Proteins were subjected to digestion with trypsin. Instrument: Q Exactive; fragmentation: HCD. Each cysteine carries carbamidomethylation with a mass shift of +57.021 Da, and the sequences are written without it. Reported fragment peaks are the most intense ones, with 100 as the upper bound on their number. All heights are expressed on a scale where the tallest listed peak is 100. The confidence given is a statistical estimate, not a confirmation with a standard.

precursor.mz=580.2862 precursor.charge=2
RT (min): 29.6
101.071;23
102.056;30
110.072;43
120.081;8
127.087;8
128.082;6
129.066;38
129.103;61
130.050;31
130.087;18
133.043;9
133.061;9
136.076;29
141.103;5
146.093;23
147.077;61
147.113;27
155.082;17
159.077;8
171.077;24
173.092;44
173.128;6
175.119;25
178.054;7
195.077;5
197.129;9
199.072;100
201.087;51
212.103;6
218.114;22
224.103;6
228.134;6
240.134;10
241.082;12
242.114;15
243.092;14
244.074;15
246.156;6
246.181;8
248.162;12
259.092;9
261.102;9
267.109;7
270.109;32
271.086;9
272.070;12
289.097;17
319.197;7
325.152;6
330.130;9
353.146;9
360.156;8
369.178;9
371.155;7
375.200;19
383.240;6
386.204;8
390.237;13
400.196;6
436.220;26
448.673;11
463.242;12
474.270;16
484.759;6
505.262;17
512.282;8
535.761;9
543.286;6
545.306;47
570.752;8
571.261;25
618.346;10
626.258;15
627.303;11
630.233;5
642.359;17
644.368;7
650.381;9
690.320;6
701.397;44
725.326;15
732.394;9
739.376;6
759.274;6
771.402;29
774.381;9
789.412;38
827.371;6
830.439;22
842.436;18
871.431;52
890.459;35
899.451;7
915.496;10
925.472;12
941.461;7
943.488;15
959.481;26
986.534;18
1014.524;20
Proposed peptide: [Delta:H(2)C(2)]-DGATGNIDAATK (confidence 85%)
Error: +5.3 ppm | Bonds covered: 10 of 11 | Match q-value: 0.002 | Neutral mass: 1158.558 Da | Order not shown by the fragments: D1-G2
Interpreted peaks:
y1	147.113
y2	248.162
y3	319.197
y4	390.237
y5	505.262
y6	618.346
y7	732.394
y8	789.412
y9	890.459
b2	199.072
b3	270.109
b4	371.155
y1-H2O	129.103
y1-NH3	130.087
y8-H2O	771.402
y8-H2O 2+	386.204
y10-H2O	943.488
b4-H2O	353.146
a2	171.077
a3	242.114